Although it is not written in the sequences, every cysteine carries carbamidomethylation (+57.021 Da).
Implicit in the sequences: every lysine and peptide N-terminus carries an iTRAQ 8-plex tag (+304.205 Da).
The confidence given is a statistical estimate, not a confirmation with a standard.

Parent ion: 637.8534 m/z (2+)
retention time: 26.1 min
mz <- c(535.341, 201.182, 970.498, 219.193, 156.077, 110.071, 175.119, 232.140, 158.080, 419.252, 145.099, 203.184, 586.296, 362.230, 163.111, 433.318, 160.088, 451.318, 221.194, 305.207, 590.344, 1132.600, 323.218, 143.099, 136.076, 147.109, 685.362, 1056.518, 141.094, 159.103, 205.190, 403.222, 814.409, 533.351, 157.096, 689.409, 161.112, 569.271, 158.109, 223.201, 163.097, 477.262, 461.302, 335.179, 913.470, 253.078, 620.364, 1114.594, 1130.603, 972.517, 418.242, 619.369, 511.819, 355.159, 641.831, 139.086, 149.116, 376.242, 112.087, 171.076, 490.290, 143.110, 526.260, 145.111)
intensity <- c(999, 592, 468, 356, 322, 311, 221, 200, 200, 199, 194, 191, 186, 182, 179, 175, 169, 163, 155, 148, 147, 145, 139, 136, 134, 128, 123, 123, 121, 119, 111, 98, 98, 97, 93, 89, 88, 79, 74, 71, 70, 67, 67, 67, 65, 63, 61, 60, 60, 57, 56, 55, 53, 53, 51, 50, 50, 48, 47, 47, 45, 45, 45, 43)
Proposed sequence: GVEVPGAEGR
Est. probability: 99%
Mods: only the fixed ones; Theoretical neutral mass: 1273.6933 Da; Mass error: -0.8 ppm; Peptide ends: one end was not made by the enzyme
Matched peaks:
112.087  imm(R-17)
175.119  y1
232.140  y2
362.230  b1
461.302  b2
569.271  y6-17
586.296  y6
590.344  b3
685.362  y7
689.409  b4
814.409  y8
913.470  y9

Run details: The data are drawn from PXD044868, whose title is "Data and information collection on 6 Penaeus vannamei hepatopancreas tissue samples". Source organism: Penaeus vannamei. Recorded for this sample: material: hepatopancreas; treatment: white spot syndrome virus infection; time: 12 h post infection. The protease used was trypsin. The measurements were made on Q Exactive HF.